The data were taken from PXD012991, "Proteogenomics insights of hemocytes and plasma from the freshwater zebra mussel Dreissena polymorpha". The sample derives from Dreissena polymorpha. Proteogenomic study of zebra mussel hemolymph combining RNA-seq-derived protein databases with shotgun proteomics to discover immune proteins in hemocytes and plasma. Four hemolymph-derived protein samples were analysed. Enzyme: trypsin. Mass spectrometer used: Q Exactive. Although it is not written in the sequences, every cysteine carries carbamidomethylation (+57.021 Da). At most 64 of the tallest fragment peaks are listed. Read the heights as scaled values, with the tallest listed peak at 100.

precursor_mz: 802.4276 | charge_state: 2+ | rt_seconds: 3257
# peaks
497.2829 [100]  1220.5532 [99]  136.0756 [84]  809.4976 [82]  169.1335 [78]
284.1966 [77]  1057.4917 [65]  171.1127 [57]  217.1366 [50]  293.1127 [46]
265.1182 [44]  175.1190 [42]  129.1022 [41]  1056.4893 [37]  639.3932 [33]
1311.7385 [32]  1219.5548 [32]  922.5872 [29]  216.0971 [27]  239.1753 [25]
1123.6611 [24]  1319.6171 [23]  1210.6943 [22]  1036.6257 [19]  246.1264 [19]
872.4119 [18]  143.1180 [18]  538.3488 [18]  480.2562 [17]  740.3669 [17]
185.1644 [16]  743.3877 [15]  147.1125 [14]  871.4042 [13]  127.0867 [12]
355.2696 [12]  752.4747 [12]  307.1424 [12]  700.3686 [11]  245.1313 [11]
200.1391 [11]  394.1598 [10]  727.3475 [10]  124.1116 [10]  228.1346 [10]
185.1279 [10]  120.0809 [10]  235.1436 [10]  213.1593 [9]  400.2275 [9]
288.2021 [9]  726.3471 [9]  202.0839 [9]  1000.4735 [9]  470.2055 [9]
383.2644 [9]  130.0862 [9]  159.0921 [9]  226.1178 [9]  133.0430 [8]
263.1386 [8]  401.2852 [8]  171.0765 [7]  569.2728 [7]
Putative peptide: YETSSNLGITHLIR (prob. 99%)
Formula: C70H114N20O23; Bonds covered: 12 of 13; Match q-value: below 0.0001; Protein: Peptidase M16 N-terminal domain-containing protein (DPMN_026817, A0A9D4LU38); Position in protein: 70-83; Taxon: Dreissena polymorpha; Neutral mass: 1602.841 Da; Stretches of unproven order: Y1-E2
Fragment ions:
Imm-Y 136.0756
y7+ 809.4976
b2+ 293.1127
a2+ 265.1182
y1+ 175.1190
y5+ 639.3932
y12+ 1311.7385
y8+ 922.5872
y10+ 1123.6611
y11+ 1210.6943
y9+ 1036.6257
y4+ 538.3488
y6+ 752.4747
b3+ 394.1598
y2+ 288.2021
y3+ 401.2852
Probably mixed in: VALVYGQMNEPPGAR, charge 2, m/z 801.41; its peaks: b2+ 171.1127, b3+ 284.1966, b4+ 383.2644, y4+ 400.2275, y5+ 497.2829, y7+ 740.3669, y8+ 871.4042, y10+ 1056.4893, y11+ 1219.5548